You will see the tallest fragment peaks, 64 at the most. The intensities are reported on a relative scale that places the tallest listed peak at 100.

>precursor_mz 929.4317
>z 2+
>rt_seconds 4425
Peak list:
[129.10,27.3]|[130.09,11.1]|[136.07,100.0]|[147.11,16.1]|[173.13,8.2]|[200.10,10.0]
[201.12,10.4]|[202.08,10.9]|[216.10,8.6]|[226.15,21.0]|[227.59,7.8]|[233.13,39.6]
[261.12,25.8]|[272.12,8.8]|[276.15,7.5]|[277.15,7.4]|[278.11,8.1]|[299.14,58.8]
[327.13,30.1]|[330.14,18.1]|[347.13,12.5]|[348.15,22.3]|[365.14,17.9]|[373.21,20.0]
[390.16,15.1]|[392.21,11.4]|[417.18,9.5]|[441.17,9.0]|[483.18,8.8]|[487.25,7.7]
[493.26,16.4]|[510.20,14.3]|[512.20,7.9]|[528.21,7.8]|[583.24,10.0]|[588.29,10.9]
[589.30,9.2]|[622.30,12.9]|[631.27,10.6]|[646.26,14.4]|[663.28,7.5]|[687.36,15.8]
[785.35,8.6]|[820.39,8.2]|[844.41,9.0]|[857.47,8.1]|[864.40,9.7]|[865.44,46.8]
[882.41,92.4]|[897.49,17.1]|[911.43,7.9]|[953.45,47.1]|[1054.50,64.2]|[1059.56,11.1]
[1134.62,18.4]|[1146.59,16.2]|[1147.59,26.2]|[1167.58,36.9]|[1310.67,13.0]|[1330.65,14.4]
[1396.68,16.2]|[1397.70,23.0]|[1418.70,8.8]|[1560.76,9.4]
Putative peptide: YYNSYITAPYETSASK (firm)
Monoisotopic mass: 1856.8469 Da
Peak assignments: 129.10: y1-H2O+; 130.09: y1-NH3+; 136.07: imm Y; 147.11: y1+; 202.08: internal NS; 233.13: internal PY-CO; 261.12: internal PY; 277.15: internal YI; 278.11: internal YN; 299.14: a2+; 327.13: b2+; 347.13: internal YNS-H2O; 365.14: internal YNS; 390.16: internal PYE; 392.21: y4+; 441.17: b3+; 493.26: y5+; 510.20: b4-H2O+; 528.21: b4+; 622.30: y6+; 785.35: y7+; 864.40: y8-H2O+; 882.41: y8+; 953.45: y9+; 1054.50: y10+; 1167.58: y11+; 1330.65: y12+

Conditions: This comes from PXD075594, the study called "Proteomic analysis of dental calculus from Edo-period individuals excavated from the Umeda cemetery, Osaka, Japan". Sample details: organism: Homo sapiens; material: dental calculus (archaeological). Peptides were generated by digestion with trypsin. For these measurements the instrument was Q Exactive Plus and fragmentation was done by HCD.